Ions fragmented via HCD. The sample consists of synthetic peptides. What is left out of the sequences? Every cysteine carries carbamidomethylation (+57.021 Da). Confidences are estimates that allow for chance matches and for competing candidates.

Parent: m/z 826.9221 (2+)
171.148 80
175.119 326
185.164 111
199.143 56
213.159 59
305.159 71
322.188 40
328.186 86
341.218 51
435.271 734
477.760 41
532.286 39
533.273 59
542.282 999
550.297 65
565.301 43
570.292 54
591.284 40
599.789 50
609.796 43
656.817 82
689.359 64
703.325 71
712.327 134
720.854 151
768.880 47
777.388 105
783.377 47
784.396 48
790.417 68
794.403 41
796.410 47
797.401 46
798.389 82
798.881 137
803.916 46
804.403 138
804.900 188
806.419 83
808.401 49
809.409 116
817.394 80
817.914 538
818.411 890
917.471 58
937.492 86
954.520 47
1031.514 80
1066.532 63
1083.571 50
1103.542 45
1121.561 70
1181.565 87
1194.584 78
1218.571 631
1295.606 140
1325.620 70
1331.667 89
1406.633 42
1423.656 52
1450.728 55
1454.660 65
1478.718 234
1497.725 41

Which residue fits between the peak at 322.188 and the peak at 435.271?
The residue mass of leucine or isoleucine (L/I) is 113.084, which matches the gap of 113.083.

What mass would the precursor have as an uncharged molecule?
The value is 1651.830 Da, the product of (m/z − 1.00728) and 2.

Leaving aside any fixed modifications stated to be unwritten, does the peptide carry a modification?
The answer is no.

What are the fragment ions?
mz,ion
542.282,y8 2+
818.411,parent-NH3 2+
435.271,y3
1218.571,b10
817.914,parent-H2O 2+
175.119,y1
1478.718,b12
720.854,y11 2+
1295.606,y10-NH3
712.327,y11-NH3 2+
185.164,a2
777.388,y12 2+
1331.667,b11
1181.565,y9-NH3
937.492,y7-NH3
656.817,y10 2+
305.159,y2-NH3
790.417,y6-NH3
550.297,y4
1066.532,y8-NH3
533.273,y4-NH3
213.159,b2
1450.728,a12
570.292,b5
1423.656,y11-NH3
341.218,b3
1083.571,y8
599.789,y9 2+
768.880,y12-NH3 2+
954.520,y7
1103.542,b9
609.796,b10 2+
477.760,y7 2+
591.284,y9-NH3 2+
322.188,y2
532.286,y4-H2O

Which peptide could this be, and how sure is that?
VLQNDEFTRDLFR, probability 99%